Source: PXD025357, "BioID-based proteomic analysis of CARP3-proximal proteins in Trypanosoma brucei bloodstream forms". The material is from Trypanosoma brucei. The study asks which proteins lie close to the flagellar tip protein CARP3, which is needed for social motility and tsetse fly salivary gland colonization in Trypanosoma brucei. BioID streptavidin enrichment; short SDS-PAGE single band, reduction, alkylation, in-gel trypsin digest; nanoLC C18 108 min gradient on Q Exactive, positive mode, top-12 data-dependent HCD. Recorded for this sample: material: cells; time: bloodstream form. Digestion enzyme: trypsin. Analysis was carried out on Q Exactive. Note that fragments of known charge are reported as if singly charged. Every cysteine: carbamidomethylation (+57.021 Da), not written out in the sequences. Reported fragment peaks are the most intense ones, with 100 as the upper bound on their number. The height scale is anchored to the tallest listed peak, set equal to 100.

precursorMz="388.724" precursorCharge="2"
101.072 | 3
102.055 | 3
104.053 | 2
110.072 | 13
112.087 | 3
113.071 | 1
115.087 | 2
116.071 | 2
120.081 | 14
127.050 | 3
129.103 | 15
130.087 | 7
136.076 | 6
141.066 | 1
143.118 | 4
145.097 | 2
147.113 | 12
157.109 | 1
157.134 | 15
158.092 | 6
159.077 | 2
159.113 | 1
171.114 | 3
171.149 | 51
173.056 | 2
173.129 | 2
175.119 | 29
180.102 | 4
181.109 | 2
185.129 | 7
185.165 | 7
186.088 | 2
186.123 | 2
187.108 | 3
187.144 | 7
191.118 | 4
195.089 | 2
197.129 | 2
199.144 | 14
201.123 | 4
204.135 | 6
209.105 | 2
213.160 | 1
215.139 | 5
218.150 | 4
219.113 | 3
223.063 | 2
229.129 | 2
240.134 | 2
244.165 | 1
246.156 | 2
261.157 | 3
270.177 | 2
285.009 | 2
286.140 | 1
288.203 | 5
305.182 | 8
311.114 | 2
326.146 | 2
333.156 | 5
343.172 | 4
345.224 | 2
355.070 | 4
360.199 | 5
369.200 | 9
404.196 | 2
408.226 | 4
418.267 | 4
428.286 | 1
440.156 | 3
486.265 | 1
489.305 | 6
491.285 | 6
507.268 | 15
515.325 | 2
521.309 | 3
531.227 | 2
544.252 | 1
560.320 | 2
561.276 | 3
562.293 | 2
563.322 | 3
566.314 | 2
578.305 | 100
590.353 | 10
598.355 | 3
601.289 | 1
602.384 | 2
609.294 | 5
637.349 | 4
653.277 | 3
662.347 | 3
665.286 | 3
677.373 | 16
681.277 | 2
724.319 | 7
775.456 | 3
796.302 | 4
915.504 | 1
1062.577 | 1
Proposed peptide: VVAFNAR, firm
Modifications: none
Intensity explained: 50%
Bonds covered: 6 of 6
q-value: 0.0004
Measured neutral mass: 775.433 Da
Residues the ladder does not order: none
Matched peaks:
m/z 112.087: immonium R-NH3
m/z 120.081: immonium F
m/z 143.118: internal-VA-CO
m/z 157.109: y1-H2O
m/z 158.092: y1-NH3
m/z 171.114: internal-VA
m/z 171.149: a2
m/z 175.119: y1
m/z 186.088: internal-NA
m/z 191.118: internal-AF-CO
m/z 199.144: b2
m/z 219.113: internal-AF
m/z 229.129: y2-NH3
m/z 246.156: y2
m/z 333.156: internal-AFN
m/z 343.172: y3-NH3
m/z 360.199: y3
m/z 404.196: internal-AFNA
m/z 507.268: y4
m/z 561.276: y5-NH3
m/z 578.305: y5
m/z 677.373: y6